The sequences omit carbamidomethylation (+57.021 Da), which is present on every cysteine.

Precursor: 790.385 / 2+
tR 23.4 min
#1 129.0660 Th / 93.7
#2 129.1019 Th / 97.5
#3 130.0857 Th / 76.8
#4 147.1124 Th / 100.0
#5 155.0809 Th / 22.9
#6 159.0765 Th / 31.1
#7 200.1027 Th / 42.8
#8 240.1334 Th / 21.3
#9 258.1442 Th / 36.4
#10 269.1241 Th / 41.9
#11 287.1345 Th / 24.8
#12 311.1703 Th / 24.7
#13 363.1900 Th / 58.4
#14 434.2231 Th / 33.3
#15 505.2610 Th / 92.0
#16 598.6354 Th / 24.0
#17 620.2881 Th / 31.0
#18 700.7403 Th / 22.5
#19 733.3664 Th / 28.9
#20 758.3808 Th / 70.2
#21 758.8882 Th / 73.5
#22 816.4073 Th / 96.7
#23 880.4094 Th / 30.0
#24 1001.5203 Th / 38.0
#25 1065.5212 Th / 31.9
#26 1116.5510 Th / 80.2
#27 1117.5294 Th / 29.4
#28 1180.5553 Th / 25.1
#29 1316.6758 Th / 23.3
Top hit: GAASLDGKM[Oxidation]IDAASEK (prob. 0.99)
Chemical formula: C64H110N18O26S | Calculated monoisotopic mass: 1578.7559 Da | Cleavages seen: 12 of 15 | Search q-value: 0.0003
Ion assignments:
- y1, 147.1124
- y3, 363.1900
- y4, 434.2231
- y5, 505.2610
- y6, 620.2881
- y7, 733.3664
- y8, 880.4094
- y10, 1065.5212
- y11, 1180.5553
- b2, 129.0660
- b3, 200.1027
- b4, 287.1345
- y1-H2O, 129.1019
- y1-NH3, 130.0857
- y2-H2O, 258.1442
- y8-CH4SO, 816.4073
- y10-CH4SO, 1001.5203
- y11-CH4SO, 1116.5510
- y13-CH4SO, 1316.6758
- b4-H2O, 269.1241
- parent-CH4SO++, 758.3808
- internal AS, 159.0765
- parent-CH4SO++ iso1, 758.8882

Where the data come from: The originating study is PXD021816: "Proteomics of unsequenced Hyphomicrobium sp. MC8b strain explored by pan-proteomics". The sample under study is from Hyphomicrobium sp. MC8b. Proteolysis was carried out with trypsin. Spectra from Q Exactive HF.